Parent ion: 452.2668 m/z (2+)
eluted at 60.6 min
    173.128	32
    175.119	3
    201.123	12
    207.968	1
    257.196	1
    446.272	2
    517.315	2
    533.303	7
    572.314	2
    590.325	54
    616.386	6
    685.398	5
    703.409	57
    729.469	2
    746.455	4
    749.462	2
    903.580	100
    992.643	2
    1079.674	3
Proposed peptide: SIIGSARSL, 99%
Mods: none
Calculated mass: 902.5185 Da
Bonds covered: 5 of 8
Protein match: Large ribosomal subunit protein uL11m (MRPL11, Q9Y3B7)
Protein positions: 143-151
Taxon: Homo sapiens
Order taken from the database: S1-I2, A6-R7, S8-L9
Ion assignments:
ion	m/z
a2	173.128
b2	201.123
y4	446.272
y5	533.303
y6-H2O	572.314
y6	590.325
b7	685.398
y7	703.409

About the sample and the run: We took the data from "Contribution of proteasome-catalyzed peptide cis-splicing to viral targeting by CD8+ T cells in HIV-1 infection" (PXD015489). The sample is from Homo sapiens. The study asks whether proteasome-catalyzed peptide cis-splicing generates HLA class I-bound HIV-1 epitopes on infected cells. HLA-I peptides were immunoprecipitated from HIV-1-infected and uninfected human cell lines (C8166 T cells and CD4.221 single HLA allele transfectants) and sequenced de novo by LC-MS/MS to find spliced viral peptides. These are peptides measured without any protease digest. Instrument | Orbitrap Fusion Lumos.